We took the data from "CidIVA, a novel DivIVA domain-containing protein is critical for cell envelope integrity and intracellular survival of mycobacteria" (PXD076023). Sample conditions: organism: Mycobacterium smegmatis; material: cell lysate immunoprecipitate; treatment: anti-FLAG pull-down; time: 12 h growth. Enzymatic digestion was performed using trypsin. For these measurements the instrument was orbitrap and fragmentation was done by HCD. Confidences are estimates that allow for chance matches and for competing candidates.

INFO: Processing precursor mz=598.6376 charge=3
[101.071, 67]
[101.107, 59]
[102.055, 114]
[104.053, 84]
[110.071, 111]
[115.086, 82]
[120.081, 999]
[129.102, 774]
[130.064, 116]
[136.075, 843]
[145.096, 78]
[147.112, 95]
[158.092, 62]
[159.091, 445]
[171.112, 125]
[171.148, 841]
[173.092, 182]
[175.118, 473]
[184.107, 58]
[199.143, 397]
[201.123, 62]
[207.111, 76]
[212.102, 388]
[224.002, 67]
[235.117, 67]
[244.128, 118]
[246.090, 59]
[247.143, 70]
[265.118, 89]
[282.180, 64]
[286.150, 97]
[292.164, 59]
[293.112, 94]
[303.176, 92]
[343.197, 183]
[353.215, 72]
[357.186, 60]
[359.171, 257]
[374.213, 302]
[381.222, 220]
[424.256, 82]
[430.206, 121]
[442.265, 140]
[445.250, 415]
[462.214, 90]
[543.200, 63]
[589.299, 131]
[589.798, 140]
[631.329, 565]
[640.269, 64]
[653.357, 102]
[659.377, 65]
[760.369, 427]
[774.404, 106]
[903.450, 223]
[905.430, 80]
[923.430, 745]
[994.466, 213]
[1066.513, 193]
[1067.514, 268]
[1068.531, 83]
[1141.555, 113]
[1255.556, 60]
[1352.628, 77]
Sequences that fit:
  VVTAAPNFAYEWAAQR (prob. 99%)
Chemical formula: C83H120N22O23
Calculated mass: 1792.8897 Da
Precursor mass error: +0.7 ppm
Neutral mass: 1792.891 Da
Stretches of unproven order: T3-A5, P6-N7
Assignments:
[101.071, 67] <immonium Q>
[101.107, 59] <unassigned>
[102.055, 114] <immonium E>
[104.053, 84] <unassigned>
[110.071, 111] <unassigned>
[115.086, 82] <unassigned>
[120.081, 999] <immonium F>
[129.102, 774] <unassigned>
[130.064, 116] <unassigned>
[136.075, 843] <immonium Y>
[145.096, 78] <internal-TA-CO>
[147.112, 95] <unassigned>
[158.092, 62] <y1-NH3>
[159.091, 445] <immonium W>
[171.112, 125] <unassigned>
[171.148, 841] <a2>
[173.092, 182] <internal-TA>
[175.118, 473] <y1>
[184.107, 58] <internal-PN-CO>
[199.143, 397] <b2>
[201.123, 62] <internal-VT>
[207.111, 76] <unassigned>
[212.102, 388] <internal-PN>
[224.002, 67] <unassigned>
[235.117, 67] <unassigned>
[244.128, 118] <internal-TAA>
[246.090, 59] <unassigned>
[247.143, 70] <unassigned>
[265.118, 89] <internal-YE-CO>
[282.180, 64] <b3-H2O>
[286.150, 97] <y2-NH3>
[292.164, 59] <unassigned>
[293.112, 94] <internal-YE>
[303.176, 92] <y2>
[343.197, 183] <internal-VTAA>
[353.215, 72] <b4-H2O>
[357.186, 60] <y3-NH3>
[359.171, 257] <internal-PNF>
[374.213, 302] <y3>
[381.222, 220] <unassigned>
[424.256, 82] <b5-H2O>
[430.206, 121] <internal-APNF>
[442.265, 140] <b5>
[445.250, 415] <y4>
[462.214, 90] <y7++>
[543.200, 63] <unassigned>
[589.299, 131] <unassigned>
[589.798, 140] <unassigned>
[631.329, 565] <y5>
[640.269, 64] <unassigned>
[653.357, 102] <b7>
[659.377, 65] <unassigned>
[760.369, 427] <y6>
[774.404, 106] <unassigned>
[903.450, 223] <unassigned>
[905.430, 80] <y7-H2O>
[923.430, 745] <y7>
[994.466, 213] <y8>
[1066.513, 193] <unassigned>
[1067.514, 268] <unassigned>
[1068.531, 83] <unassigned>
[1141.555, 113] <unassigned>
[1255.556, 60] <unassigned>
[1352.628, 77] <y11>
Probably co-isolated: KYEDEINKR (2+, m/z 597.81): b2 292.164 | y5 659.377 | y6 774.404 | y7 903.450 | y8 1066.513